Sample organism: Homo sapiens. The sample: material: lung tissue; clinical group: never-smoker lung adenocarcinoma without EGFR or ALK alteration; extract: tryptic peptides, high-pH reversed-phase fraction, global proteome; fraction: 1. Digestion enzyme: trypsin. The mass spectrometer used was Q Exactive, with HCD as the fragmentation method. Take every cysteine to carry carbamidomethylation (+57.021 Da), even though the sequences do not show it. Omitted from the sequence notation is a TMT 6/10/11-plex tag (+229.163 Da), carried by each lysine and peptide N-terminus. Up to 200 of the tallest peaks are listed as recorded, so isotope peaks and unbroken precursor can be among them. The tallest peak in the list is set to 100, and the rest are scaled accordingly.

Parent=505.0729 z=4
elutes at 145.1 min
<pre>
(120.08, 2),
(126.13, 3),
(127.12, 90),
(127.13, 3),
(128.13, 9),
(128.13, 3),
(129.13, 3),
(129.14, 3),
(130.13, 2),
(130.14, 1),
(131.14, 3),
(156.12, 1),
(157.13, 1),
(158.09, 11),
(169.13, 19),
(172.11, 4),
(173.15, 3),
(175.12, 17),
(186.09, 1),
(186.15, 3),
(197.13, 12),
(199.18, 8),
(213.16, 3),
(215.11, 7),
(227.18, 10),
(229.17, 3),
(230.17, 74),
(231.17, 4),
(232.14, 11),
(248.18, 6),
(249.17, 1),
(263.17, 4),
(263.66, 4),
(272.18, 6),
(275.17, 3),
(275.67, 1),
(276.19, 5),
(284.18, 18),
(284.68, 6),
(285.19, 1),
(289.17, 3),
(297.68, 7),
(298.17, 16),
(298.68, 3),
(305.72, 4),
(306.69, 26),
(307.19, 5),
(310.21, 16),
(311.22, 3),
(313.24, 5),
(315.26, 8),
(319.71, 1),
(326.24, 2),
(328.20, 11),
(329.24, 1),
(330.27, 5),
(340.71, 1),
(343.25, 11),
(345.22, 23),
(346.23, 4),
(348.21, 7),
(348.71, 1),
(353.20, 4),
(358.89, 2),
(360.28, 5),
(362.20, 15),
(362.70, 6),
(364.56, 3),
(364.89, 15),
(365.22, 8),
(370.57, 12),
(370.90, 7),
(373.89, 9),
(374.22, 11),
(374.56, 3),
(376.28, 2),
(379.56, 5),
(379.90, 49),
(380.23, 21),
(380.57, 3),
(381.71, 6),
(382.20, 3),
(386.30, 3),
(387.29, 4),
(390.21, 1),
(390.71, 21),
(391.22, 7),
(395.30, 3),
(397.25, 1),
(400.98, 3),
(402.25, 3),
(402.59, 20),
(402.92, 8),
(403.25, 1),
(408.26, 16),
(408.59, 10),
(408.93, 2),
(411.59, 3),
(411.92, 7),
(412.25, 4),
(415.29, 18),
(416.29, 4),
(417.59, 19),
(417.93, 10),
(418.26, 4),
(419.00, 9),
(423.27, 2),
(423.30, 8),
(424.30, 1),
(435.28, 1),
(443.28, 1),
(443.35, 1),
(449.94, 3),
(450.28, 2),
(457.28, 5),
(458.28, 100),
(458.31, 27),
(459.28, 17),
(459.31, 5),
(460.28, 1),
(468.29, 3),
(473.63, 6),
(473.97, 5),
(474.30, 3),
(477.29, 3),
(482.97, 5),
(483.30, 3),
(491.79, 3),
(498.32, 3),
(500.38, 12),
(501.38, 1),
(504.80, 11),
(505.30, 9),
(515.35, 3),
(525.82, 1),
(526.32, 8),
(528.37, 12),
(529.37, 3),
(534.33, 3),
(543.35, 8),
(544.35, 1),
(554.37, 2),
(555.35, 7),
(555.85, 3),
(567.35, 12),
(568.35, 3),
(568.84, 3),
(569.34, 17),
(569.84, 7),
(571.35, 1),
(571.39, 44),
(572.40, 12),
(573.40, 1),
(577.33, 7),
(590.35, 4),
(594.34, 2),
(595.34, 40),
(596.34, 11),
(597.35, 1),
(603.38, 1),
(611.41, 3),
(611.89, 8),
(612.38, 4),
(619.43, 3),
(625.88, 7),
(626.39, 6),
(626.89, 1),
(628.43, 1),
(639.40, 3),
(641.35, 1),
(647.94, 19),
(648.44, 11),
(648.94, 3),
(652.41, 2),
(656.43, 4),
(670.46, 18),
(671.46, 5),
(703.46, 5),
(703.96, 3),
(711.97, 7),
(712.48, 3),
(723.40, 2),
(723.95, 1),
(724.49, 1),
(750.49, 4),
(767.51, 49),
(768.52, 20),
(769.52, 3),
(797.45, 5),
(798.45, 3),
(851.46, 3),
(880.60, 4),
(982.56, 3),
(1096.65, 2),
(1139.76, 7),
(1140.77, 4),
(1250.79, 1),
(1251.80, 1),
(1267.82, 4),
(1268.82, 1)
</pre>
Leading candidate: IDHQGKLPVLLLGR
Confidence: secure
PTMs: only the fixed ones; Elemental formula: C87[13C]8H163N23[15N]2O22; Monoisotopic mass: 2016.2614 Da; Precursor mass error: +0.6 ppm; Protein: Serine protease HTRA1 (HTRA1, Q92743); Protein's organism: Homo sapiens; Observed mass: 2016.262 Da; Residues whose order the peaks leave open: none
Interpreted peaks: reporter ion at 126.13, reporter ion at 127.12, reporter ion at 127.13, reporter ion at 128.13, reporter ion at 128.13, reporter ion at 129.13, reporter ion at 129.14, reporter ion at 130.13, reporter ion at 130.14, reporter ion at 131.14, y1-NH3 at 158.09, int. PV-CO at 169.13, y1 at 175.12, int. QG at 186.09, int. PV at 197.13, int. LL-CO at 199.18, int. VL at 213.16, y2-NH3 at 215.11, int. LL at 227.18, tag ion at 230.17, tag ion isotope at 231.17, y2 at 232.14, b3-H2O++ at 289.17, b3++ at 298.17, b3++ isotope at 298.68, int. LPV at 310.21, int. LPV isotope at 311.22, a1 at 315.26, int. VLL at 326.24, y3-NH3 at 328.20, b1 at 343.25, y3 at 345.22, y3 isotope at 346.23, b4-H2O++ at 353.20, b4++ at 362.20, b4++ isotope at 362.70, b6+++ at 379.90, b6+++ isotope at 380.23, b6+++ 2nd isotope at 380.57, b5-H2O++ at 381.71, b5-NH3++ at 382.20, int. GK-CO at 387.29, b5++ at 390.71, b5++ isotope at 391.22, int. GK at 415.29, int. GK isotope at 416.29, b7+++ at 417.59, b7+++ isotope at 417.93, b7+++ 2nd isotope at 418.26, int. LPVL at 423.30, int. LPVL isotope at 424.30, b8+++ at 449.94, b8+++ isotope at 450.28, b2 at 458.28, y4 at 458.31, b2 isotope at 459.28, y4 isotope at 459.31, b2 2nd isotope at 460.28, b9+++ at 482.97, b9+++ isotope at 483.30, int. GKL at 528.37, int. GKL isotope at 529.37, int. QGK at 543.35, int. QGK isotope at 544.35, y5-NH3 at 554.37, a3 at 567.35, a3 isotope at 568.35, b6++ at 569.34, b6++ isotope at 569.84, y5 at 571.39, y5 isotope at 572.40, y5 2nd isotope at 573.40, b3-H2O at 577.33, b3 at 595.34, b3 isotope at 596.34, b3 2nd isotope at 597.35, y9++ at 619.43, b7++ at 625.88, b7++ isotope at 626.39, b7++ 2nd isotope at 626.89, y10++ at 647.94, y10++ isotope at 648.44, y10++ 2nd isotope at 648.94, int. QGKL at 656.43, y6 at 670.46, y6 isotope at 671.46, y11-NH3++ at 703.46, y11-NH3++ isotope at 703.96, y11++ at 711.97, y11++ isotope at 712.48, b4 at 723.40, b9++ at 723.95, y7-NH3 at 750.49, y7 at 767.51, y7 isotope at 768.52, y7 2nd isotope at 769.52, y8 at 880.60